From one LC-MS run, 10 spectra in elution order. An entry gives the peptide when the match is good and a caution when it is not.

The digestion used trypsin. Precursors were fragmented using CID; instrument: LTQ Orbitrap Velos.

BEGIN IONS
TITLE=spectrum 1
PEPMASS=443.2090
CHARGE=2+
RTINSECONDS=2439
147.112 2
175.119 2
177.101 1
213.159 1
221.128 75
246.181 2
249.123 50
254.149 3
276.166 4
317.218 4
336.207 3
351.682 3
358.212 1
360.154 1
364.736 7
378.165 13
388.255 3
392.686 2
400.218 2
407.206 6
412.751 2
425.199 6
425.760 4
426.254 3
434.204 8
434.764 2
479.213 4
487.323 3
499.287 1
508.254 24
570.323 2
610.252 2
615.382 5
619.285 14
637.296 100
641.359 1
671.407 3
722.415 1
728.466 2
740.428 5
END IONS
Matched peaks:
- 175.119: y1
- 276.166: y2
- 407.206: y3
- 508.254: y4
- 637.296: y5
- 392.686: y6^2+
- 249.123: b2
- 378.165: b3
- 479.213: b4
- 610.252: b5
- 619.285: y5-H2O
- 360.154: b3-H2O
- 221.128: a2
- 434.204: parent-H2O^2+
Assignment: TFETMTR
Estimated confidence: 99%
Residues the ladder does not order: none

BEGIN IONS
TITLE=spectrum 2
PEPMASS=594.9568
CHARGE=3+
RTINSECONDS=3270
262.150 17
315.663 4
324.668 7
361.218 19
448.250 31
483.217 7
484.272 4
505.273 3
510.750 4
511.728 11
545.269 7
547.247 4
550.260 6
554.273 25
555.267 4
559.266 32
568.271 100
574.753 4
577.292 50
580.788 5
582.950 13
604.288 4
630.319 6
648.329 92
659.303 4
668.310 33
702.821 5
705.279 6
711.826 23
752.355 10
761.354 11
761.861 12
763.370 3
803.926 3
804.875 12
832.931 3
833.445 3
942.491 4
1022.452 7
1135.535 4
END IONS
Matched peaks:
- 262.150: y2
- 361.218: y3
- 448.250: y4
- 577.292: y5
- 648.329: y6
- 324.668: y6^2+
- 510.750: y10^2+
- 763.370: b8
- 483.217: b10^2+
- 1022.452: b11
- 511.728: b11^2+
- 1135.535: b12
- 568.271: b12^2+
- 668.310: b14^2+
- 711.826: b15^2+
- 761.354: b16^2+
- 804.875: b17^2+
- 630.319: y6-H2O
- 315.663: y6-H2O^2+
- 659.303: b14-H2O^2+
- 702.821: b15-H2O^2+
- 752.355: b16-H2O^2+
- 761.861: b16^2+ isotope
Assignment: GLGHPDSVSDGIAESVSR
Estimated confidence: 99%
Residues the ladder does not order: G1-V8, S9-D10

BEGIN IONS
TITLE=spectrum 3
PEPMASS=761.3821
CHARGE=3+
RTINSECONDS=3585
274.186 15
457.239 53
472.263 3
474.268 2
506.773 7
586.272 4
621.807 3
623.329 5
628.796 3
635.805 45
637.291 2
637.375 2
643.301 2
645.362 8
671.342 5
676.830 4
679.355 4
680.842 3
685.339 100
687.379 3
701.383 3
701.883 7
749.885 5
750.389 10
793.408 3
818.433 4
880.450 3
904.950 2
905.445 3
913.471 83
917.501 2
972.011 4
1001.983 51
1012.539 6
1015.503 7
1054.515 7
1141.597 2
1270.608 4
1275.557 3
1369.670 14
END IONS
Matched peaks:
- 474.268: y4
- 687.379: y6
- 913.471: y8
- 457.239: y8^2+
- 1012.539: y9
- 506.773: y9^2+
- 586.272: b10^2+
- 1270.608: b11
- 635.805: b11^2+
- 1369.670: b12
- 685.339: b12^2+
- 904.950: b16^2+
- 1054.515: b19^2+
- 676.830: b12-NH3^2+
- 905.445: b16^2+ isotope
Assignment: YIQAVHQESDVVPENVDAIR
Estimated confidence: 90%
Residues the ladder does not order: Y1-D10, P13-E14, N15-V16, D17-I19

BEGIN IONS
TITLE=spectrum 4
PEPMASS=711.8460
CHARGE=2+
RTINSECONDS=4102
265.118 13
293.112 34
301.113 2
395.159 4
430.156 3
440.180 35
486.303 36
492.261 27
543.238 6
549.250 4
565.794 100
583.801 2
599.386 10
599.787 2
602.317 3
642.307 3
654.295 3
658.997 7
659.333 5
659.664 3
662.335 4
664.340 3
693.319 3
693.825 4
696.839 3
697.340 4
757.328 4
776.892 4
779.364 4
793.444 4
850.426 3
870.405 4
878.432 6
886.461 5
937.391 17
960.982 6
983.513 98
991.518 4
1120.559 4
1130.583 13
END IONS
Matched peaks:
- 486.303: y4
- 599.386: y5
- 886.461: y8
- 983.513: y9
- 492.261: y9^2+
- 1130.583: y10
- 565.794: y10^2+
- 293.112: b2
- 440.180: b3
- 937.391: b8
- 265.118: a2
Assignment: YEFPGDDIPITR
Estimated confidence: 90%
Residues the ladder does not order: Y1-E2, G5-D7, P9-R12

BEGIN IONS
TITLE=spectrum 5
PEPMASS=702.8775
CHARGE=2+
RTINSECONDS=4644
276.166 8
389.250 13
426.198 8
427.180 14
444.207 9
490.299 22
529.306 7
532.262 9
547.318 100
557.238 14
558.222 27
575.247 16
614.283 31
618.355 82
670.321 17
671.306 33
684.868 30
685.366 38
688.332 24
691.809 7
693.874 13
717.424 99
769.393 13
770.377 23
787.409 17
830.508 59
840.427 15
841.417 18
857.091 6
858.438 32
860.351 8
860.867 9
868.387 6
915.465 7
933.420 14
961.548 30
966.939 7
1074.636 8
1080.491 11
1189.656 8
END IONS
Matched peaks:
- 276.166: y2
- 389.250: y3
- 490.299: y4
- 547.318: y5
- 618.355: y6
- 717.424: y7
- 830.508: y8
- 961.548: y9
- 1074.636: y10
- 1189.656: y11
- 444.207: b4
- 575.247: b5
- 688.332: b6
- 858.438: b8
- 915.465: b9
- 529.306: y5-H2O
- 426.198: b4-H2O
- 427.180: b4-NH3
- 557.238: b5-H2O
- 558.222: b5-NH3
- 670.321: b6-H2O
- 671.306: b6-NH3
- 769.393: b7-H2O
- 770.377: b7-NH3
- 840.427: b8-H2O
- 841.417: b8-NH3
- 693.874: parent-H2O^2+
Assignment: QSDLMIVAGTLTR
Estimated confidence: 99%
Residues the ladder does not order: Q1-S2, T12-R13

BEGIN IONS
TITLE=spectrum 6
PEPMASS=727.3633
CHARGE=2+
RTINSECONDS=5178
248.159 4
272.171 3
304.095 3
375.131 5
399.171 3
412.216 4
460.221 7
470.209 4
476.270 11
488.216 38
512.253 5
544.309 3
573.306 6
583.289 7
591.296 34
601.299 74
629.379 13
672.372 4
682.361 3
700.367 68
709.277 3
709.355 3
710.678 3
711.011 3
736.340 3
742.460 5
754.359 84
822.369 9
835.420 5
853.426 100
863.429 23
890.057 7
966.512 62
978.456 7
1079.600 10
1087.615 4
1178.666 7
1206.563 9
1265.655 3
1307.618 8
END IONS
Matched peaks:
- 248.159: y2
- 476.270: y4
- 591.296: y5
- 754.359: y6
- 853.426: y7
- 966.512: y8
- 1079.600: y9
- 1265.655: y11
- 304.095: b3
- 375.131: b4
- 488.216: b5
- 601.299: b6
- 700.367: b7
- 863.429: b8
- 978.456: b9
- 1206.563: b11
- 1307.618: b12
- 835.420: y7-H2O
- 470.209: b5-H2O
- 583.289: b6-H2O
- 682.361: b7-H2O
- 460.221: a5
- 573.306: a6
- 672.372: a7
Assignment: GMDALIVYDDLTK
Estimated confidence: 99%
Residues the ladder does not order: G1-M2, D10-L11

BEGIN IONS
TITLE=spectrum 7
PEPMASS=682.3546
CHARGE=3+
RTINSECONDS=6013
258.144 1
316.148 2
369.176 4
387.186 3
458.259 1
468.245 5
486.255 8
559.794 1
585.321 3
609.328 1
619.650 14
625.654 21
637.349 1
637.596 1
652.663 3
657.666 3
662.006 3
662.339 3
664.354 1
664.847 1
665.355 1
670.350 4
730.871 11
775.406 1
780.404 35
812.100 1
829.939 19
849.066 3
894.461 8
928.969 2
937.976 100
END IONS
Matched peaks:
- 670.350: y6
- 559.794: y10^2+
- 609.328: y11^2+
- 730.871: y13^2+
- 780.404: y14^2+
- 829.939: y15^2+
- 894.461: y16^2+
- 937.976: y17^2+
- 625.654: y17^3+
- 258.144: b3
- 387.186: b4
- 486.255: b5
- 585.321: b6
- 664.354: y12-H2O^2+
- 664.847: y12-NH3^2+
- 928.969: y17-H2O^2+
- 369.176: b4-H2O
- 468.245: b5-H2O
- 458.259: a5
- 316.148: internal VSE
Assignment: AVSEVVDQVFSTITDHVAK
Estimated confidence: 90%
Residues the ladder does not order: A1-V2, D7-Q8, F10-I13, T14-K19

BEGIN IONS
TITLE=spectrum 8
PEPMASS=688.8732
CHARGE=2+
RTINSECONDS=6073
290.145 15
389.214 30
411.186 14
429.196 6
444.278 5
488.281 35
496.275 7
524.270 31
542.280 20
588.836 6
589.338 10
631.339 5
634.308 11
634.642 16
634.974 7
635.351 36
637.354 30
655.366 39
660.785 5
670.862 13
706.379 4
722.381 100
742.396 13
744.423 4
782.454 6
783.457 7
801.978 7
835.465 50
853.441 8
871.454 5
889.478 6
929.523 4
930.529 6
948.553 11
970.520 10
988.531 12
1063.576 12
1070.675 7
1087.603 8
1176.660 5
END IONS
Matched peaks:
- 290.145: y2
- 389.214: y3
- 488.281: y4
- 635.351: y5
- 722.381: y6
- 835.465: y7
- 948.553: y8
- 1063.576: y9
- 1176.660: y10
- 588.836: y10^2+
- 429.196: b4
- 542.280: b5
- 655.366: b6
- 742.396: b7
- 988.531: b9
- 1087.603: b10
- 411.186: b4-H2O
- 524.270: b5-H2O
- 637.354: b6-H2O
- 871.454: b8-H2O
- 970.520: b9-H2O
Assignment: EALDLLSFVVDR
Estimated confidence: 99%
Residues the ladder does not order: E1-A2, D11-R12

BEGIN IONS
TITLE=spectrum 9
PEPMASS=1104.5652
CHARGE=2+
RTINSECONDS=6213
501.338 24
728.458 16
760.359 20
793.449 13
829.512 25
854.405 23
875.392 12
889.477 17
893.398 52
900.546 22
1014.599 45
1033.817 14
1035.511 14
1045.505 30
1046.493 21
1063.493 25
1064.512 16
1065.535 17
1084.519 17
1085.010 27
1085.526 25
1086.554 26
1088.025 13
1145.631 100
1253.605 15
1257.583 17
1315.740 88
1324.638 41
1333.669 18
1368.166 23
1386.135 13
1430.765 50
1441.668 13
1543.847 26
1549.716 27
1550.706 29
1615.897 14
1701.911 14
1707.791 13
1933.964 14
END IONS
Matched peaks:
- 501.338: y5
- 728.458: y7
- 829.512: y8
- 900.546: y9
- 1014.599: y10
- 1145.631: y11
- 1315.740: y13
- 1430.765: y14
- 1543.847: y15
- 1701.911: y17
- 893.398: b9
- 1063.493: b11
- 1707.791: b17
- 1933.964: b19
- 760.359: b8-H2O
- 875.392: b9-H2O
- 1035.511: a11
Assignment: YGTGQSALDGIMNATNILIAGK
Estimated confidence: 99%
Residues the ladder does not order: Y1-Q5, S6-A7, G10-I11, N16-I17, A20-K22

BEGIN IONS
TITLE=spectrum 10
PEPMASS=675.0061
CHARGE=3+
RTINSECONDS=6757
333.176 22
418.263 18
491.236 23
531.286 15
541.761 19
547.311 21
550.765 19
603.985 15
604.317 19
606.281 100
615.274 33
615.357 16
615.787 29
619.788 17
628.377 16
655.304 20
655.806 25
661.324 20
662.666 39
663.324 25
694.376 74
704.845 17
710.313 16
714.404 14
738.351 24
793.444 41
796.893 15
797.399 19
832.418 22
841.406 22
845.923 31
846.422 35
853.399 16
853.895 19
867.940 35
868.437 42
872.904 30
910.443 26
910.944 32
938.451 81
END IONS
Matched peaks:
- 333.176: y3
- 710.313: y6
- 619.788: y12^2+
- 655.304: y13^2+
- 704.845: y14^2+
- 868.437: y17^2+
- 714.404: b7
- 655.806: y13^2+ isotope
Assignment: SSLDLVVAGTADAIM[+15.9949]MVEGK
Estimated confidence: 50%
Close rivals: SSLDLVVAGTADAIMM[+15.9949]VEGK (prob. 40%)
Same sequence; the site is what is uncertain.